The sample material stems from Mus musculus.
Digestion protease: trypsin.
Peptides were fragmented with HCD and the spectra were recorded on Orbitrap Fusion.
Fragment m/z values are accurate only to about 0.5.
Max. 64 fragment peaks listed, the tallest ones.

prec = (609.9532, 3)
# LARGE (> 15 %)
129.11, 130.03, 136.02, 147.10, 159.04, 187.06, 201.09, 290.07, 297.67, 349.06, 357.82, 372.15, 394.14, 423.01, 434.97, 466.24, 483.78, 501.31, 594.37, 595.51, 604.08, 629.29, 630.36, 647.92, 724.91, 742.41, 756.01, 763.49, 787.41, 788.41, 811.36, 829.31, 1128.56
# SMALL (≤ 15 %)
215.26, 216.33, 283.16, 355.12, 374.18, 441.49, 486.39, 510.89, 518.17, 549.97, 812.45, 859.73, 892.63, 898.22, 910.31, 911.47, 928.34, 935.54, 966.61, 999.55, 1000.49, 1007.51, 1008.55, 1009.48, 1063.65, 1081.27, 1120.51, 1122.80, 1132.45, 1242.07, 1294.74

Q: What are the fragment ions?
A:
  147.10 y1
  374.18 y3
  763.49 y6
  892.63 y7
  1007.51 y8
  1120.51 y9
  1294.74 y11
  647.92 y11 2+
  756.01 y13 2+
  129.11 y1-H2O
  486.39 y4-NH3
  290.07 a2
  136.02 immonium Y
  159.04 immonium W
  1008.55 y8 isotope

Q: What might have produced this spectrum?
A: MWSESSLDEPYEKVK, high, 99%

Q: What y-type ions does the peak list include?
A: y1, y3, y6, y7, y8, y9, y11 and y13.

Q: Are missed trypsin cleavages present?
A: missed=1; after K13.